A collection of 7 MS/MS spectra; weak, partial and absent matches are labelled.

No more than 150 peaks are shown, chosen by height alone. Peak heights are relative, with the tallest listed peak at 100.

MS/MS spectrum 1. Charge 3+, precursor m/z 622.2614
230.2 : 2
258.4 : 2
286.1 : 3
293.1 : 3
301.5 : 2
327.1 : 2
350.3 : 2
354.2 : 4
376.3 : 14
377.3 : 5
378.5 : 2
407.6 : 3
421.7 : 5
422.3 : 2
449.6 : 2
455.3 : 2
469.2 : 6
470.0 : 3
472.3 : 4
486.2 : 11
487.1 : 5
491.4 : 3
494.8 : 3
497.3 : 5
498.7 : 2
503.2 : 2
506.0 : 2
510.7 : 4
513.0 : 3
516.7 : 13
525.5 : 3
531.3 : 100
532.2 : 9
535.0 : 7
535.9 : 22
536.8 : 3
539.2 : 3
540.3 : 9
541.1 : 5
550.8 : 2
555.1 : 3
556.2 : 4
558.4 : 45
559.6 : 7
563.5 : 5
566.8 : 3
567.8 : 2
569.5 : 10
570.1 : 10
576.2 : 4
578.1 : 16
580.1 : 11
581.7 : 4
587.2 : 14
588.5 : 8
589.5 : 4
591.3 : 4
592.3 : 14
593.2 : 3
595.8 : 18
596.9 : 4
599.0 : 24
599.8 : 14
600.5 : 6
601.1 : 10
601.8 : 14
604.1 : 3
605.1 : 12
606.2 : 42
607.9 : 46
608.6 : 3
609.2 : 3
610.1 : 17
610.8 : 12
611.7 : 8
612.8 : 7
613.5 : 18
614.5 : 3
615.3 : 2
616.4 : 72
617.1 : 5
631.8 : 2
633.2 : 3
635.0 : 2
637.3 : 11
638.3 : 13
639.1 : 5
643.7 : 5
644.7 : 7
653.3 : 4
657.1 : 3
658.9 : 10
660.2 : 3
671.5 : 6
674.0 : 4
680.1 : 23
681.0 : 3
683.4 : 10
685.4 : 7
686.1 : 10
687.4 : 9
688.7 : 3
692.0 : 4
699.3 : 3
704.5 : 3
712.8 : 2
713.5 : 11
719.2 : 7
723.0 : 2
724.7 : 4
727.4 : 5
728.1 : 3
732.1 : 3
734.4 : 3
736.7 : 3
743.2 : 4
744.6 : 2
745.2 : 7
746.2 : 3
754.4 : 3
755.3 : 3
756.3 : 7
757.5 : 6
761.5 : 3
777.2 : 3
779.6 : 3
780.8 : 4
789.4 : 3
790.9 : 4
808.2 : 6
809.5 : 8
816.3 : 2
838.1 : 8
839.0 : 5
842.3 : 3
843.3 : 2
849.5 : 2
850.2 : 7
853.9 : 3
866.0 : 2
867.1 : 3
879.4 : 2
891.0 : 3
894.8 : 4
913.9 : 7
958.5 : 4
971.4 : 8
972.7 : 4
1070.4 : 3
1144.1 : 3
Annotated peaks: no assignments
Proposed peptides: none found

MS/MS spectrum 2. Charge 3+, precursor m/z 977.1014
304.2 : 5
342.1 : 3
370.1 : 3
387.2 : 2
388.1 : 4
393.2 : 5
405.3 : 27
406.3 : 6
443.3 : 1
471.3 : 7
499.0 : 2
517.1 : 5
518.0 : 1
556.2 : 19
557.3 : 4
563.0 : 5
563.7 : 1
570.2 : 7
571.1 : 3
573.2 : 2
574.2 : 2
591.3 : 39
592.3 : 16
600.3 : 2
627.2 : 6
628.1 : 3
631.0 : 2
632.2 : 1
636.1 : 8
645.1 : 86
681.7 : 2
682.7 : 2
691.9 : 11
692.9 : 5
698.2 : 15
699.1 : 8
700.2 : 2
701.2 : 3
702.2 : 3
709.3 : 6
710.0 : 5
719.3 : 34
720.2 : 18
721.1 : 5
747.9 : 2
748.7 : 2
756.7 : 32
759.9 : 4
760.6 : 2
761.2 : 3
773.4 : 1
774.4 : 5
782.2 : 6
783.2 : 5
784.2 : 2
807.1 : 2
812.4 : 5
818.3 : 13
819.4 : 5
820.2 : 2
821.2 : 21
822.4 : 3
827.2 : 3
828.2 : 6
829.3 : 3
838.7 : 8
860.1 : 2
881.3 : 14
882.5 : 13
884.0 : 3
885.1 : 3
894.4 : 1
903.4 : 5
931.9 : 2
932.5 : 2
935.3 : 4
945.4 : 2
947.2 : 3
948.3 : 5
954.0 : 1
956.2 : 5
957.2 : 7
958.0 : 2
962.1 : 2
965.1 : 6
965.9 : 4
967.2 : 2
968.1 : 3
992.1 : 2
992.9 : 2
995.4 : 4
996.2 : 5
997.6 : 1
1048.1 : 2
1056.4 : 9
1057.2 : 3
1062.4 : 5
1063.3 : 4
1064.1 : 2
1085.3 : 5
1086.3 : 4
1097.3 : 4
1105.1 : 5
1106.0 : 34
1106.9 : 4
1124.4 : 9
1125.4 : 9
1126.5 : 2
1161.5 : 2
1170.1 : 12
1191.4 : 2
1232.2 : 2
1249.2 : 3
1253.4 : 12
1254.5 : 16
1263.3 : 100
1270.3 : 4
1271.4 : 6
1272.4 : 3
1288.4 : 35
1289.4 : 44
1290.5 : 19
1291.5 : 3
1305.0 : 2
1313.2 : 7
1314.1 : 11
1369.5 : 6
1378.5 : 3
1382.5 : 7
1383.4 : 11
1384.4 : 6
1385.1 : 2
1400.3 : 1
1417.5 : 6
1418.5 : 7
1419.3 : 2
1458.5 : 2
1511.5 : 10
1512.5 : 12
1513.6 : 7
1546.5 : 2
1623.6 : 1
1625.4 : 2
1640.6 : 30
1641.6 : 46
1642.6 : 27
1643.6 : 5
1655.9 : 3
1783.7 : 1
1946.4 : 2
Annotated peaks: no assignments
Proposed peptides: no peptide assigned

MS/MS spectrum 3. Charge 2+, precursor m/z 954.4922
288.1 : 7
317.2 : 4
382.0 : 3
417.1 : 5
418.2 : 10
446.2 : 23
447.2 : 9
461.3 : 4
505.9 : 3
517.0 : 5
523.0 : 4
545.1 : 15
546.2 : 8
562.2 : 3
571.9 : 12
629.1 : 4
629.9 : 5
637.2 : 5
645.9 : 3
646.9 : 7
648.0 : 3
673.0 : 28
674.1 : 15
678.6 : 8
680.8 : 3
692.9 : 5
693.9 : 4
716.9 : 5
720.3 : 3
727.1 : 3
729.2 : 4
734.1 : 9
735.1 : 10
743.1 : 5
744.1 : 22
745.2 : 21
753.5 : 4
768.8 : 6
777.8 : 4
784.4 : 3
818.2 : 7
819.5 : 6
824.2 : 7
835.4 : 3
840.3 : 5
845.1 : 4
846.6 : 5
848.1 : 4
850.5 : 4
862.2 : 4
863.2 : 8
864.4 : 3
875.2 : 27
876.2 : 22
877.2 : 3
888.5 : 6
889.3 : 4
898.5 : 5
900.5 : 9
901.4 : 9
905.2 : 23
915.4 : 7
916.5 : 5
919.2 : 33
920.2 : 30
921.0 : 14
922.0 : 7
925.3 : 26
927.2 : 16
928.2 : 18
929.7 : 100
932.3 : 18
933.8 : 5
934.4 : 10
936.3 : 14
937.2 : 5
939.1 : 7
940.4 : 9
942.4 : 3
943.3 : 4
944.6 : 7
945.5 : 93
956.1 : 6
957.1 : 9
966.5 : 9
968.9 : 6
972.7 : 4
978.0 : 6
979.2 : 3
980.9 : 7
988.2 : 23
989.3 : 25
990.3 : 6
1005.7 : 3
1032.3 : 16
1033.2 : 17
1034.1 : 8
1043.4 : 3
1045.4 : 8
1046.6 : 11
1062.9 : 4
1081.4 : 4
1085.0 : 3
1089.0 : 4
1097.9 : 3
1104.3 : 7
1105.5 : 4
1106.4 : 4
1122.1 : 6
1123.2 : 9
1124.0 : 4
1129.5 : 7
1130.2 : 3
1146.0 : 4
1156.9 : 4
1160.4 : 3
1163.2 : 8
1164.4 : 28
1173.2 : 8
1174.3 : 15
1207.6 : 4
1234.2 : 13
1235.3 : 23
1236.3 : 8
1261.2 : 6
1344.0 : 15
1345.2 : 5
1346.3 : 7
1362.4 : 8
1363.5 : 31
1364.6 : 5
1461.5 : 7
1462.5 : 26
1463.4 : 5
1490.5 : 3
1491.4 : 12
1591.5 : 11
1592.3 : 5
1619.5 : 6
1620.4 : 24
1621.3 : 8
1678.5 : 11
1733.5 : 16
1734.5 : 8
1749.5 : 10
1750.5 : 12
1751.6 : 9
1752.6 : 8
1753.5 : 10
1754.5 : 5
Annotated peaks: no assignments
Proposed peptides: unidentified

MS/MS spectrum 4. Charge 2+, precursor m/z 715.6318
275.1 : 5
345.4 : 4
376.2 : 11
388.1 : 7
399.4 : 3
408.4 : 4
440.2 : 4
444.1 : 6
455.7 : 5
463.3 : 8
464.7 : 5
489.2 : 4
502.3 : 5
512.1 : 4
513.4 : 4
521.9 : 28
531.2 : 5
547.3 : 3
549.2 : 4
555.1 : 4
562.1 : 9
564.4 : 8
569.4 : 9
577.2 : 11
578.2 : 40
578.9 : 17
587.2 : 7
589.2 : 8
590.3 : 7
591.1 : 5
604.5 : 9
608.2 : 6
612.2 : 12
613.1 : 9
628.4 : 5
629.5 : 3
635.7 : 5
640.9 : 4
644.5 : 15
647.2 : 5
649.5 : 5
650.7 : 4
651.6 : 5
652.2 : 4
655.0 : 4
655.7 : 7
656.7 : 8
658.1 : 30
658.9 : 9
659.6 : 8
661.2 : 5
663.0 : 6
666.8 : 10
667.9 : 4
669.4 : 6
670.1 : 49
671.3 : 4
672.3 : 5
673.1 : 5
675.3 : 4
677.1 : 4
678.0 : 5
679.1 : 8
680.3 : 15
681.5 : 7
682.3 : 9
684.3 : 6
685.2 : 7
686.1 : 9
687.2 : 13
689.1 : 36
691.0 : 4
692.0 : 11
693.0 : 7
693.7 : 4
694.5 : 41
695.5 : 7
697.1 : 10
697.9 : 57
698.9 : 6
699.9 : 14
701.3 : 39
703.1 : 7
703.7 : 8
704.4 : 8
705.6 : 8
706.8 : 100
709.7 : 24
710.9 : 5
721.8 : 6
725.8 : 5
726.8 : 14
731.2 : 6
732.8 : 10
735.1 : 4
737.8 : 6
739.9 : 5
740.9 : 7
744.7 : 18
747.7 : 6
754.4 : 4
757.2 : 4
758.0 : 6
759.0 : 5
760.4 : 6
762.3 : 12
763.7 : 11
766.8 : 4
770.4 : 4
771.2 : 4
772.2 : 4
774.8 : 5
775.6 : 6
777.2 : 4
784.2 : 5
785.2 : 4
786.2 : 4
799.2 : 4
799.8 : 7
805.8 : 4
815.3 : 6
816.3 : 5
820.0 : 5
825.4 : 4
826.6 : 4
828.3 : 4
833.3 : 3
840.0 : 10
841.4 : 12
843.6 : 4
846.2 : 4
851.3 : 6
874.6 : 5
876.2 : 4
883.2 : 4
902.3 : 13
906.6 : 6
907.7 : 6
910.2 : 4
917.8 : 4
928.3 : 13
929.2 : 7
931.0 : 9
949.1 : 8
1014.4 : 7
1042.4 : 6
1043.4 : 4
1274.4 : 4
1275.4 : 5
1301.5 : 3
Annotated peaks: no assignments
Proposed peptides: no reliable match

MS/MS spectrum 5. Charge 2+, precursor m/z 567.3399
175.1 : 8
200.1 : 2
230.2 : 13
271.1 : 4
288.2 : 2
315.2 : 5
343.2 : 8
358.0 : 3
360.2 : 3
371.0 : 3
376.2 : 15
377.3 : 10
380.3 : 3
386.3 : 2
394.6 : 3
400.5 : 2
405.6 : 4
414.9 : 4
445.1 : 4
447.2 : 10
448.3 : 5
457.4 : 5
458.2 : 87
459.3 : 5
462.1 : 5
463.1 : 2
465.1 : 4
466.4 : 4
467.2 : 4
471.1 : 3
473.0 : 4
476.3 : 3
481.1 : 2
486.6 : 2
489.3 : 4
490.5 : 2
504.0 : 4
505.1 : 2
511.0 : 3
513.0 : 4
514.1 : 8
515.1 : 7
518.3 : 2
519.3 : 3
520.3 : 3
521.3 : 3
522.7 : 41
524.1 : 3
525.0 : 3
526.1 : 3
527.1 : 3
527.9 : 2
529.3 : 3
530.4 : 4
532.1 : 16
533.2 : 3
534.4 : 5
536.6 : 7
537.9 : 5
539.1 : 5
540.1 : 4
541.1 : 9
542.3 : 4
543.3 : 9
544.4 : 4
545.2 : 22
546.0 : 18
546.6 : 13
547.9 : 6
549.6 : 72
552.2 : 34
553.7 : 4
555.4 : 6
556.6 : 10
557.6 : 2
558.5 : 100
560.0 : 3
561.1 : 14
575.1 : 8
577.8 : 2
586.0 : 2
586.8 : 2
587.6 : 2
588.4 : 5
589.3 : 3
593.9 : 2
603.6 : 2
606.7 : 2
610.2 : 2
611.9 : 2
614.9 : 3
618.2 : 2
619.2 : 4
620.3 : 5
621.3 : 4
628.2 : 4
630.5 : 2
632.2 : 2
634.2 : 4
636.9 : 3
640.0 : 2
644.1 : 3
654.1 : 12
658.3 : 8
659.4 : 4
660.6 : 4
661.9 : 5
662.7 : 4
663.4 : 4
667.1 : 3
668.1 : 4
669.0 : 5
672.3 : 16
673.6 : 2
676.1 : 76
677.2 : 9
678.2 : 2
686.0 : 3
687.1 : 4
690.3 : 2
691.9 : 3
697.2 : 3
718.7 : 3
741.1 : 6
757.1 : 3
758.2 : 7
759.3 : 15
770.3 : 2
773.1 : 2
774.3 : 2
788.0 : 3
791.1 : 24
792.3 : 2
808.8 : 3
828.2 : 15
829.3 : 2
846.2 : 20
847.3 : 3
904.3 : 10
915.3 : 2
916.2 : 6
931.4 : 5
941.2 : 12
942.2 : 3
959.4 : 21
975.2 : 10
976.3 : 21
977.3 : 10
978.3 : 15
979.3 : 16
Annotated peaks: 175.1 [y1], 462.1 [y4], 575.1 [y5], 676.1 [y6], 791.1 [y7], 343.2 [b1], 458.2 [b2], 672.3 [b4], 759.3 [b5], 846.2 [b6], 959.4 [b7], 658.3 [y6-H2O], 541.1 [b3-H2O], 654.1 [b4-H2O], 828.2 [b6-H2O], 315.2 [a1], 558.5 [precursor-H2O 2+], 459.3 [b2 isotope], 659.4 [y6-H2O isotope], 677.2 [y6 isotope], 792.3 [y7 isotope], 829.3 [b6-H2O isotope], 847.3 [b6 isotope]
Proposed peptides:
#1 [TMT6plex]-LDTLSSLR, probability 95%
Elemental formula: C46[13C]4H89N12[15N]O16 | Organism: Mus musculus

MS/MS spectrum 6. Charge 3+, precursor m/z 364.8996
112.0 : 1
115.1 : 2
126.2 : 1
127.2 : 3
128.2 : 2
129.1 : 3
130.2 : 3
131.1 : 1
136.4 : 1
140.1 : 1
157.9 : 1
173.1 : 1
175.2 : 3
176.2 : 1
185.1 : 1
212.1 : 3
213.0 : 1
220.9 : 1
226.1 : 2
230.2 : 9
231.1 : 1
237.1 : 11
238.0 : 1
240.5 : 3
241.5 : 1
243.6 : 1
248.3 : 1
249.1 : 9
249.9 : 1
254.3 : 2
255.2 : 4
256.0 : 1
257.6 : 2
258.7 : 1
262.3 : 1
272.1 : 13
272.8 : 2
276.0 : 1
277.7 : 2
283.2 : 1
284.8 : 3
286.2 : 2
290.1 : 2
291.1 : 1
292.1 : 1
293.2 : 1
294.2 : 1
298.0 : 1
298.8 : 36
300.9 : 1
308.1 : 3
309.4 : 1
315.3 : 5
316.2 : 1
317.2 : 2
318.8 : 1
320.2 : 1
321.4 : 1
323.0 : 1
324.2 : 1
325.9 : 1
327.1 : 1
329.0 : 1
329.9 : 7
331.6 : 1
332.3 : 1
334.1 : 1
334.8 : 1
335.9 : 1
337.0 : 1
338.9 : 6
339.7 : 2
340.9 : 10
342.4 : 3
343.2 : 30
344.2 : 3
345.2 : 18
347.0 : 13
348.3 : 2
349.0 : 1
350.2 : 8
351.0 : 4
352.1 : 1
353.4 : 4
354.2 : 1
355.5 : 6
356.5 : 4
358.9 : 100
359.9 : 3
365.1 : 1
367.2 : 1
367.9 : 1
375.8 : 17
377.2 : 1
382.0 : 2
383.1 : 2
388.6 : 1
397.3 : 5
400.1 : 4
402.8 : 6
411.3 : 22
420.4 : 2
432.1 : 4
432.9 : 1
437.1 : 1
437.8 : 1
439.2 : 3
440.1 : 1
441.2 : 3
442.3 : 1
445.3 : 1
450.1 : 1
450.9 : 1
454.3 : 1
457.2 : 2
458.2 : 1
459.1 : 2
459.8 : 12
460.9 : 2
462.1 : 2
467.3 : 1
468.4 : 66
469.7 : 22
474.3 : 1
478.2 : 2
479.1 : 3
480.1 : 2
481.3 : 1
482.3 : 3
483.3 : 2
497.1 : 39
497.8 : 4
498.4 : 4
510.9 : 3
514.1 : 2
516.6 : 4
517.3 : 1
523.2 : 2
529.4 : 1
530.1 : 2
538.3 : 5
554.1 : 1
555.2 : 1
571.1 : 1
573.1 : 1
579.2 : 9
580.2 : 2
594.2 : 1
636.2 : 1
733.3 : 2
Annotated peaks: 175.2 [y1], 272.1 [y2], 400.1 [y3], 497.1 [y4], 249.1 [y4 2+], 375.8 [y6 2+], 343.2 [b1], 298.8 [b3 2+], 347.0 [b4 2+], 411.3 [b5 2+], 459.8 [b6 2+], 315.3 [a1], 358.9 [precursor-H2O 3+]
Proposed peptides:
#1 [TMT6plex]-IPRPQPR, probability 75%

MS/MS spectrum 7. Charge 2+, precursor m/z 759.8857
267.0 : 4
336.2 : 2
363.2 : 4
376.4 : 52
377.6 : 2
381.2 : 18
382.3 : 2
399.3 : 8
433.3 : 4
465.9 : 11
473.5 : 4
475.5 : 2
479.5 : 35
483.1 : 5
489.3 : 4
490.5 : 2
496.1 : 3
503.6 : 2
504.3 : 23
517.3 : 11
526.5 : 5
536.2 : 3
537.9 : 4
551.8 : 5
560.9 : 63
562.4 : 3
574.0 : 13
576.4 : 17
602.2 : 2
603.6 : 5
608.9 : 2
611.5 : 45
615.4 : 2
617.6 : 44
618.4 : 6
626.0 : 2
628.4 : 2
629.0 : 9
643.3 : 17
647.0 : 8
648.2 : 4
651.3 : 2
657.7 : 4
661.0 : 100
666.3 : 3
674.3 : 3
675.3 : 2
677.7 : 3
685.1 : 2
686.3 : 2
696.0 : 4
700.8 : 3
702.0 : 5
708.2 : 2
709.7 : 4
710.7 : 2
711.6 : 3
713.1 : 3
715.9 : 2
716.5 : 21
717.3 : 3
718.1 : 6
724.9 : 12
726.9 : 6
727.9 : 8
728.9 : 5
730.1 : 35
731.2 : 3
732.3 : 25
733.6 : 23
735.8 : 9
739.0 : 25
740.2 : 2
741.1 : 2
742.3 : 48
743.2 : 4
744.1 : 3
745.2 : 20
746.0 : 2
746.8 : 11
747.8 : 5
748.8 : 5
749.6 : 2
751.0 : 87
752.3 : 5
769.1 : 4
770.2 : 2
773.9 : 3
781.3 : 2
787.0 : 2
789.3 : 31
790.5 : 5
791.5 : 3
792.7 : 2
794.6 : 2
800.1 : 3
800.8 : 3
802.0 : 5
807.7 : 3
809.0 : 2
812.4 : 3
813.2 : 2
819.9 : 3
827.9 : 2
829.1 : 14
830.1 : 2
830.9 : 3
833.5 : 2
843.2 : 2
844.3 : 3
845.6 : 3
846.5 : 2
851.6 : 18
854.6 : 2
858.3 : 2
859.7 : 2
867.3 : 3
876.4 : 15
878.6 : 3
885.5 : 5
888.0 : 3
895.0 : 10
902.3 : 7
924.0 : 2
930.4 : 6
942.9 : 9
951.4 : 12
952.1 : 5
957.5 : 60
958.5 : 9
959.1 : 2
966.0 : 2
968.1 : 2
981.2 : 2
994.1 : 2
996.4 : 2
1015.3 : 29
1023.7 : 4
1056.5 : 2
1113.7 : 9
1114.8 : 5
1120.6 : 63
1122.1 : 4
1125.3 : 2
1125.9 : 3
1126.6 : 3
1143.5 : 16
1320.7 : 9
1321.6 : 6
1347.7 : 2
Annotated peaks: 376.4 [y1], 489.3 [y2], 617.6 [y3], 732.3 [y4], 789.3 [y5], 876.4 [y6], 496.1 [b2], 643.3 [b3], 730.1 [b4], 902.3 [b6], 1143.5 [b8], 751.0 [precursor-H2O 2+], 618.4 [y3 isotope], 731.2 [b4 isotope], 790.5 [y5 isotope]
Proposed peptides:
#1 [TMT6plex]-S[Phospho]VM[Oxidation]SGDQLK[TMT6plex], probability 75%

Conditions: Organism of origin: Mus musculus. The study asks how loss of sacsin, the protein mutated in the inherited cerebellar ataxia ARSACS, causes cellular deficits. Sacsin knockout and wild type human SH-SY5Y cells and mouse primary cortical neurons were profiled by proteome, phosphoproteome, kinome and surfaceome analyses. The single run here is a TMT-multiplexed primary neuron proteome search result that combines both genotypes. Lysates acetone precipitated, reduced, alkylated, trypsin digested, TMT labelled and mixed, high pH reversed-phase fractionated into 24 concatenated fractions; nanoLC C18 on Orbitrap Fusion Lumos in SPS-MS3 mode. Digested with trypsin. The fragmentation method was CID. Fragments were measured at unit resolution, so match them within 0.5 m/z.